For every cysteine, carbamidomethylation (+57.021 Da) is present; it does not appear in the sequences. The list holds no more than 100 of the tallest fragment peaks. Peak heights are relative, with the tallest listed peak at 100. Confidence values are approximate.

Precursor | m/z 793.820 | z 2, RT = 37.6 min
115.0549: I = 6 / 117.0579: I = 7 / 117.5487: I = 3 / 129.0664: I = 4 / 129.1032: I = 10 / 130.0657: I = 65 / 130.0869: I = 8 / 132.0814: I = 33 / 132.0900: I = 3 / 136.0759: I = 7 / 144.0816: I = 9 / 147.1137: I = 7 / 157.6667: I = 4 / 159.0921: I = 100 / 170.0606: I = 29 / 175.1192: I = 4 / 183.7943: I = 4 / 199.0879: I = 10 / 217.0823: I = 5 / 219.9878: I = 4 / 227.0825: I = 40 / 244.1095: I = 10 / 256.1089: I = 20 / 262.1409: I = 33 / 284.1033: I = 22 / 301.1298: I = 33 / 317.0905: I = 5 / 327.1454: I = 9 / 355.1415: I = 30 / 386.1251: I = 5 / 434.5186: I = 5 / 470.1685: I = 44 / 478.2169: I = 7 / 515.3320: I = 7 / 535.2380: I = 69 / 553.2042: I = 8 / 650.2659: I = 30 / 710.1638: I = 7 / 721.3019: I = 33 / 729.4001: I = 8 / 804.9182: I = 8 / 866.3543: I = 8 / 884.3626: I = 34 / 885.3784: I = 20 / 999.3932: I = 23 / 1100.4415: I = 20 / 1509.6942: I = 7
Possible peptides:
#1 WGGADTDYADGSEDK (near certain)
Mods: none
Theoretical neutral mass: 1585.6169 Da
Cleavages seen: 11 of 14
Protein's organism: Homo sapiens
Observed mass: 1585.625 Da
Fragment assignments:
129.0664: int. GA
129.1032: y1-H2O+
130.0869: y1-NH3+
136.0759: imm(Y)
147.1137: y1+
159.0921: imm(W)
217.0823: int. DT
244.1095: b2+
262.1409: y2+
301.1298: b3+
478.2169: y4+
535.2380: y5+
650.2659: y6+
721.3019: y7+
866.3543: y8-H2O+
884.3626: y8+
999.3932: y9+
1100.4415: y10+

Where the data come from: Species: Homo sapiens. Fragmentation type: HCD.